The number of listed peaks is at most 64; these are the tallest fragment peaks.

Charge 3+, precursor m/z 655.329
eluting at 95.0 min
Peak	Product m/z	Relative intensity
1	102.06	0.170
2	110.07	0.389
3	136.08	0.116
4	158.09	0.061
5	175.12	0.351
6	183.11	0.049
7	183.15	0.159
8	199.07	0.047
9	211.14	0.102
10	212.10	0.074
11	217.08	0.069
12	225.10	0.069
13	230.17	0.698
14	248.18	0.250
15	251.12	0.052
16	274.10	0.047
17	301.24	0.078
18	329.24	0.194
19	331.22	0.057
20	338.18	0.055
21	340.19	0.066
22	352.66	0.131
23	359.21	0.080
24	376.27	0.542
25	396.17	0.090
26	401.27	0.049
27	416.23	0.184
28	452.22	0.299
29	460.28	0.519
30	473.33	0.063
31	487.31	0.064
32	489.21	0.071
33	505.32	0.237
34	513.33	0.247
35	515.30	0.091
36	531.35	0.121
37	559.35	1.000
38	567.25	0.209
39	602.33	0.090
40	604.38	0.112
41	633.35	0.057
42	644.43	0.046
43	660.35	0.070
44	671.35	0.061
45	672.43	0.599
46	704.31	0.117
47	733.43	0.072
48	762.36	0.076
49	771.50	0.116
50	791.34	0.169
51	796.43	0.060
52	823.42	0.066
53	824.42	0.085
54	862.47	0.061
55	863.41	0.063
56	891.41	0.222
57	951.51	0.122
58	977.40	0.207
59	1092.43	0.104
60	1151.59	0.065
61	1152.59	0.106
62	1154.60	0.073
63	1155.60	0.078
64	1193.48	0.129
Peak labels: {"102.06": "imm(E)", "110.07": "imm(H)", "136.08": "imm(Y)", "158.09": "y(1)-NH3+", "175.12": "y(1)+", "199.07": "internal-TD-H2O", "217.08": "internal-TD", "225.10": "internal-SH", "230.17": "intact tag", "274.10": "internal-TDG", "301.24": "a(1)+", "329.24": "b(1)+", "338.18": "y(2)+", "352.66": "y(5)++", "396.17": "y(6)++", "452.22": "y(3)+", "460.28": "b(2)+", "489.21": "y(8)++", "531.35": "a(3)+", "559.35": "b(3)+", "567.25": "y(4)+", "644.43": "a(4)+", "672.43": "b(4)+", "704.31": "y(5)+", "771.50": "b(5)+", "791.34": "y(6)+", "977.40": "y(8)+", "1092.43": "y(9)+", "1193.48": "y(10)+"}
Peptide call: (tmt)-VMVIVTDGESHDNYR (confidence 0.99)
Mods: a TMT 6/10/11-plex tag on the N-terminus
Chemical formula: C81[13C]4H135N22[15N]O28S
Backbone bonds with an ion: 13 of 14
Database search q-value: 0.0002
Organism: Mus musculus
Residues whose order the peaks leave open: G8-E9
Looks chimeric with: (tmt)-ADVSC(cam)EPLEEVEK(tmt), 3+, precursor 655.01. Ions: y(1)+ 376.27, b(2)+ 416.23, y(2)+ 505.32, b(3)+ 515.30, b(4)+ 602.33, y(3)+ 604.38, y(4)+ 733.43, b(5)+ 762.36, y(5)+ 862.47, b(6)+ 891.41

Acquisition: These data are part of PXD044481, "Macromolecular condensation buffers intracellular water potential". The sample under study is from Mus musculus. Recorded for this sample: material: primary lung fibroblasts; tmt channels: control, hypoosmotic, hyperosmotic, low temperature, high temperature (duplicates) mixed in one run. Peptides were produced with trypsin as the protease. The mass spectrometer used was Q Exactive, with HCD as the fragmentation method.